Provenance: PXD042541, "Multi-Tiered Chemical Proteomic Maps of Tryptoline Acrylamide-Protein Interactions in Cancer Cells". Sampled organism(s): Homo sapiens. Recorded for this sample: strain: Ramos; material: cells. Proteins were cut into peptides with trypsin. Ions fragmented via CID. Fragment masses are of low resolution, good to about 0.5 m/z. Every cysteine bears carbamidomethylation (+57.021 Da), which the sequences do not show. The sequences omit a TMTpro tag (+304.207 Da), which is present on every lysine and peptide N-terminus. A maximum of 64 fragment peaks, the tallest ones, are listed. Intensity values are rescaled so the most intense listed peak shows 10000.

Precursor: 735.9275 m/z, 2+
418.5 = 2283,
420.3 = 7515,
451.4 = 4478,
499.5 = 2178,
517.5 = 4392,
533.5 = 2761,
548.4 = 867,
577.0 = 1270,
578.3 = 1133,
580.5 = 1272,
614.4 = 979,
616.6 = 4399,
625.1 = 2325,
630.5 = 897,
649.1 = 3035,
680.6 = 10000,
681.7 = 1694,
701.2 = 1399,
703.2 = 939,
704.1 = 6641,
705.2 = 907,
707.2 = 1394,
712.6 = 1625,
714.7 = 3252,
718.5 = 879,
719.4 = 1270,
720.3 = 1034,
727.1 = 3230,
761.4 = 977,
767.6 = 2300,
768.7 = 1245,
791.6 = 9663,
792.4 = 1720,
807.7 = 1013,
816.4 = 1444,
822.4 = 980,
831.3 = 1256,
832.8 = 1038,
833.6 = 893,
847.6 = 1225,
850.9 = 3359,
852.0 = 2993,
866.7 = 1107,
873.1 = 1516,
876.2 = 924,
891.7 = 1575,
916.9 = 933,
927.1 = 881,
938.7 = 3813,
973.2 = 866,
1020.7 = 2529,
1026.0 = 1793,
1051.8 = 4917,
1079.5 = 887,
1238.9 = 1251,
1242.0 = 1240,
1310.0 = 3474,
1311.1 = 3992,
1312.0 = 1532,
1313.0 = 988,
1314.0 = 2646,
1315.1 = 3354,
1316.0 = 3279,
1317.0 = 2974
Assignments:
451.4: y1 +K
580.5: y2 +E
791.6: y4 +PN
938.7: y5 +F
1051.8: y6 +I
420.3: b1 +D
533.5: b2 +I
680.6: b3 +F
891.7: b5 +PN
1020.7: b6 +E
727.1: p-H2O++
681.7: b3 isotope
Best candidate: DIFPNEK, 0.95
Calculated monoisotopic mass: 1469.8375 Da | Share of listed intensity explained: 35% | Bond coverage: 5 of 6 | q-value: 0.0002 | Protein: DNA excision repair protein ERCC-6-like (ERCC6L, Q2NKX8) | Protein positions: 49-55 | Protein's organism: Homo sapiens